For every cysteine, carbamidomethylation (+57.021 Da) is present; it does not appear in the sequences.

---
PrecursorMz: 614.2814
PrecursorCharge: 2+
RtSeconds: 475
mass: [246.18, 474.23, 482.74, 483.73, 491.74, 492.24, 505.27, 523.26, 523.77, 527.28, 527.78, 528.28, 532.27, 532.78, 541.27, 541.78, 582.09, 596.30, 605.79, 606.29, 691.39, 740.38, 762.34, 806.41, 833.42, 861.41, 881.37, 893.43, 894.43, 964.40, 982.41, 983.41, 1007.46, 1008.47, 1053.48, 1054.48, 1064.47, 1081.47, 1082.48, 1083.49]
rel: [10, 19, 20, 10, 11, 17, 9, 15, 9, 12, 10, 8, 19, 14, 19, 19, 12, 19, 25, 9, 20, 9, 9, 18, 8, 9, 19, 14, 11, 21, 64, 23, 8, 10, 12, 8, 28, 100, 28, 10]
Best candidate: YGNSDRTSTVQ (firm)
Modifications: none | Formula: C49H78N16O21 | Calculated mass: 1226.5527 Da | Precursor error: -3.7 ppm | Share of listed intensity explained: 55% | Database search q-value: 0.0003 | Species: Homo sapiens | Observed mass: 1226.548 Da | Termini: one end was not made by the enzyme | Order not shown by the fragments: R6-S8
Fragment matches: 246.18 is y2, 491.74 is b9^2+, 541.27 is b10^2+, 691.39 is y6, 806.41 is y7, 881.37 is b8, 893.43 is y8, 964.40 is b9-18, 982.41 is b9, 983.41 is b9 13C, 1007.46 is y9, 1053.48 is a10, 1064.47 is y10, 1081.47 is b10, 1082.48 is b10 13C

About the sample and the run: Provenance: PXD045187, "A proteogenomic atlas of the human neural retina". This one is from Homo sapiens. Digestion protease: chymotrypsin. Spectra were acquired on timsTOF Pro 2. The fragment scans are low resolution (about ±0.5 m/z).